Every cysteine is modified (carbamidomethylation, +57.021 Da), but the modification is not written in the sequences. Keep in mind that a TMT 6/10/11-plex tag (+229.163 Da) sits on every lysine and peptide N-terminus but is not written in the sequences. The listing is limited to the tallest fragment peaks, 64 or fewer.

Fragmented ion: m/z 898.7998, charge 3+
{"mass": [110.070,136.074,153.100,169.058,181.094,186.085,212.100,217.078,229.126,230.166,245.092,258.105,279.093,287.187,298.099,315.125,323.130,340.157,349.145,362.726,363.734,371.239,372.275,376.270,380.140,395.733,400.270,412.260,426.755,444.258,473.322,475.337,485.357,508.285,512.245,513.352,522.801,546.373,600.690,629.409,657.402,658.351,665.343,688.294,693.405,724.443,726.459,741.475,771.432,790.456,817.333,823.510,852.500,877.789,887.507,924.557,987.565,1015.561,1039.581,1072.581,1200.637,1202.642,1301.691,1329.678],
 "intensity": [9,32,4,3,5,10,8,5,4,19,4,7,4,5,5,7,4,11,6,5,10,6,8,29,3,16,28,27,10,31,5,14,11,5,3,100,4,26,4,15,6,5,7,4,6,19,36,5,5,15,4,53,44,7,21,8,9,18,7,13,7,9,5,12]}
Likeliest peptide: GLLPNQYGQEVYDTPPM(ox)AVK 99%
Modified residues: oxidation on M17
Chemical formula: C116[13C]8H194N26[15N]2O36S
Precursor error: -13.5 ppm
Bonds covered: 15 of 19
Observed mass: 2693.378 Da
Order not shown by the fragments: P4-N5, V11-T14
Peaks accounted for: 513.352 b3, 823.510 y6-64, 852.500 b6, 726.459 y5-64, 136.074 Imm-Y, 444.258 y6(2+), 376.270 y1, 400.270 b2, 412.260 y6-64(2+), 546.373 y3, 887.507 y6, 230.166 intact tag, 724.443 b5, 1015.561 b7, 395.733 y5(2+), 629.409 y4-64, 790.456 y5, 475.337 y2, 1072.581 b8, 1329.678 b10, 340.157 internal PNQ, 485.357 a3, 186.085 internal GQ, 363.734 y5-64(2+), 987.565 a7, 1202.642 y9-64, 924.557 y7-64, 212.100 internal PN, 372.275 a2, 1200.637 b9, 1039.581 y8-64, 315.125 internal GQE, 258.105 internal QE, 349.145 internal QYG, 693.405 y4, 217.078 internal DT, 1301.691 a10, 287.187 b1, 279.093 internal YD, 688.294 internal PNQYGQ, 245.092 internal PM(ox), 380.140 internal YDT, 512.245 internal PPM(ox)AV

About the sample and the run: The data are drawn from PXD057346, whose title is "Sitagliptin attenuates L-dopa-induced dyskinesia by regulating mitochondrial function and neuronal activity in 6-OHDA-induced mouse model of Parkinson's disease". The material is from Mus musculus. Proteins were subjected to digestion with trypsin. MS instrument: Orbitrap Exploris 240 | fragmentation: HCD.